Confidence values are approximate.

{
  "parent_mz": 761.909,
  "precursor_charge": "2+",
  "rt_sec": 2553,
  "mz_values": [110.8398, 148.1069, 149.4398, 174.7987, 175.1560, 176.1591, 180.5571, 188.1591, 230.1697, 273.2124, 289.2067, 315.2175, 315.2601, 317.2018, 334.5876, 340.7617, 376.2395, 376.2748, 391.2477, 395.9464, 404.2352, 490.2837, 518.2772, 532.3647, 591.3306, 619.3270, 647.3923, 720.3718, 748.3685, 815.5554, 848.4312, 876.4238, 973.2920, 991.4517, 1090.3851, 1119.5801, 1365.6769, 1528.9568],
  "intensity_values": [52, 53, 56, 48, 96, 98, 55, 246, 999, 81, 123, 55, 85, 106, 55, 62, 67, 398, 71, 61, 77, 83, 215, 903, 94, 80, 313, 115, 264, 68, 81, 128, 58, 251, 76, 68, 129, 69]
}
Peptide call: [+229.1629]-SSNTEQN[+0.9840]GVK[+229.1629]
Assignment confidence: 99%
Molecular formula: C57[13C]8H109N15[15N]2O24; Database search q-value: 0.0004; Source protein: Tudor domain-containing protein 3 (TDRD3, Q9H7E2); Neutral mass: 1521.803 Da
Identified fragments: 230.1697 is intact tag, 532.3647 is y3, 376.2748 is y1, 647.3923 is y4, 748.3685 is b5, 991.4517 is b7, 518.2772 is b3, 876.4238 is b6, 289.2067 is a1, 720.3718 is a5, 317.2018 is b1, 591.3306 is a4, 490.2837 is a3, 848.4312 is a6, 619.3270 is b4, 404.2352 is b2, 1119.5801 is y8, 376.2395 is a2

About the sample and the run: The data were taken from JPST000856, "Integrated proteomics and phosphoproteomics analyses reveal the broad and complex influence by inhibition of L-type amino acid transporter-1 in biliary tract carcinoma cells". The sample was prepared from Homo sapiens. Sample details: strain: KKU-213; material: biliary tract cancer cells; extract: whole proteome. Protease used: trypsin. The instrument was Q Exactive.